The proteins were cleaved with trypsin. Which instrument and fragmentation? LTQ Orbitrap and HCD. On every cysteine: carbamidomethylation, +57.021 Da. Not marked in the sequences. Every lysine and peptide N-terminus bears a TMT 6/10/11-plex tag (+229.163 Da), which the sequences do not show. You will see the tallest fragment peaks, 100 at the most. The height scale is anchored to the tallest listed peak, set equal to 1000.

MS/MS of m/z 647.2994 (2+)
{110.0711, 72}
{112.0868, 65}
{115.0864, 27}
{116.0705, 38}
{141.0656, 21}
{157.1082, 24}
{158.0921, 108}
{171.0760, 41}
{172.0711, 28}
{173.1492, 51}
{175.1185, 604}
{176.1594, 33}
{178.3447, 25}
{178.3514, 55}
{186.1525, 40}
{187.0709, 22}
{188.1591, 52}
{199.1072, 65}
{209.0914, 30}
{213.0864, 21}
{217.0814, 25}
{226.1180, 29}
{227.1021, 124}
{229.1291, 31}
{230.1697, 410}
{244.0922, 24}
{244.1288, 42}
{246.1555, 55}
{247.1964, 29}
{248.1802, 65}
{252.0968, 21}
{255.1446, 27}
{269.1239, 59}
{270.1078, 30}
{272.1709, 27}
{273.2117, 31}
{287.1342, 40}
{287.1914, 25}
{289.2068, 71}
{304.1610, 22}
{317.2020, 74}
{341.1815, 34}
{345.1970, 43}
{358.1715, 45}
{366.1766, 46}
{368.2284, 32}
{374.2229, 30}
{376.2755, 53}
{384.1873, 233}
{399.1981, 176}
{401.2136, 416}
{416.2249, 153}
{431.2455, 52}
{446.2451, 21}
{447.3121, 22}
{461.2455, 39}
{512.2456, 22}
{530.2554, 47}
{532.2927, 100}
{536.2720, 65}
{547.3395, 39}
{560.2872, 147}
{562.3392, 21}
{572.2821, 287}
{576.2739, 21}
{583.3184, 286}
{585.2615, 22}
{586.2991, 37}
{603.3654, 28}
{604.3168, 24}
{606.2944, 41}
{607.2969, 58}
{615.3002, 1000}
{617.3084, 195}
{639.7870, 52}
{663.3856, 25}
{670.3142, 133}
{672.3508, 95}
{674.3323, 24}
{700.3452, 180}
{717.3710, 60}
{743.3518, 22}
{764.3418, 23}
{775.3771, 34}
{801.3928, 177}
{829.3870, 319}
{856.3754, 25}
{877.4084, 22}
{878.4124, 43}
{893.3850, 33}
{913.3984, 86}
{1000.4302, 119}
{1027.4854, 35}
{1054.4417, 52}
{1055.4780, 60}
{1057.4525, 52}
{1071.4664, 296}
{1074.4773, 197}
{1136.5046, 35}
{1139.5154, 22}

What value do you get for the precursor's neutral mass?
The expression (m/z − 1.00728) × 2 evaluates to 1292.584 Da.

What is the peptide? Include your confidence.
SGGEGM(+15.99)EPER
Confidence: confident

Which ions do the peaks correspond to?
y1 +R	175.1185
y2 +E	304.1610
y3 +P	401.2136
y4 +E	530.2554
b1 +S	317.2020
b2 +G	374.2229
b3 +G	431.2455
b4 +E	560.2872
b5 +G	617.3084
b6 +M(+15.99)	764.3418
b7 +E	893.3850
y1-H2O	157.1082
y1-NH3	158.0921
y2-NH3	287.1342
y3-NH3	384.1873
y4-H2O	512.2456
y6-CH4SO	670.3142
y8-CH4SO	856.3754
y9-CH4SO	913.3984
b6-CH4SO	700.3452
b7-CH4SO	829.3870
b9-CH4SO	1055.4780
a1	289.2068
a4	532.2927
parent-CH4SO++	615.3002
internal GGE	244.0922
immonium R-NH3	112.0868
tag ion	230.1697

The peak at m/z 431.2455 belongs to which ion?
The peak at m/z 431.2455 is assigned to b3, which represents the first 3 residues (SGG), charge 1+.

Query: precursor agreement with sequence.
Taking 647.3008 as the calculated m/z, the error equals -2.1 ppm.